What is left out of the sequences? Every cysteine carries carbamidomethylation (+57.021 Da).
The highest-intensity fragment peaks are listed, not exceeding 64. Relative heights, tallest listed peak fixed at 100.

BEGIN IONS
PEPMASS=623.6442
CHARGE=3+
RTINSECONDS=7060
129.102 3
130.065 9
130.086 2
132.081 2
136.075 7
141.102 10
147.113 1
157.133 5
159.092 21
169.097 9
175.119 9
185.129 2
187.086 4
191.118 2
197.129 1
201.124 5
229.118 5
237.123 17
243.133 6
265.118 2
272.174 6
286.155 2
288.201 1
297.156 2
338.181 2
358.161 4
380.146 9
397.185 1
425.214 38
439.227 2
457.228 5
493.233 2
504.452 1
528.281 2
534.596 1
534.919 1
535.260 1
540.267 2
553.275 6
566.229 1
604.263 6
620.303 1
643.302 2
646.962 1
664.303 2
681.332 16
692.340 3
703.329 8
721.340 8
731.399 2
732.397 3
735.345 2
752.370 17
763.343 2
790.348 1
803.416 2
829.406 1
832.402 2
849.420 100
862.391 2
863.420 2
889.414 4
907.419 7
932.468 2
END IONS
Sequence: TYDLEVWIPAQNTYR
Probability correct: 0.99
Calculated monoisotopic mass: 1867.9105 Da; Precursor error: +0.2 ppm; Matched intensity: 83%; Bond coverage: 12 of 14; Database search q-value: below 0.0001; From protein: Serine--tRNA ligase (serS, P0A8L3); Residues: 340-354; Order not fixed by the main ion series: T1-Y2, E5-V6
Annotated peaks: y1+ = 175.119, y2+ = 338.181, y3+ = 439.227, y4+ = 553.275, y5+ = 681.332, y6+ = 752.370, y7+ = 849.420, y7++ = 425.214, b2+ = 265.118, b3+ = 380.146, b4+ = 493.233, b6+ = 721.340, b7+ = 907.419, y4-H2O+ = 535.260, y5-NH3+ = 664.303, y6-NH3+ = 735.345, y7-NH3+ = 832.402, b5-H2O+ = 604.263, b6-H2O+ = 703.329, b7-H2O+ = 889.414, a2+ = 237.123, int. PA-CO = 141.102, int. PA = 169.097, int. DL-CO = 201.124, int. DL = 229.118, int. LE = 243.133, int. VW = 286.155, int. PAQ = 297.156, int. DLE = 358.161, int. DLEV = 457.228, int. LEVW = 528.281, Imm-Y = 136.075, Imm-W = 159.092

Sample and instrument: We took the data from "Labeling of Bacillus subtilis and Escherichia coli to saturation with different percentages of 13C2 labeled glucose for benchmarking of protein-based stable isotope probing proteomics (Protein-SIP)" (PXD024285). Species in the dataset: Escherichia coli and Bacillus subtilis subsp. subtilis 6051-HGW. Sample conditions: strain: K12; material: cells; medium: M9 minimal medium with glucose; treatment: glucose-2-13C labeling; dose: 0% 13C2 glucose (natural abundance). The proteins were cleaved with trypsin. The fragmentation method was HCD, and the measurements were made on Q Exactive Plus.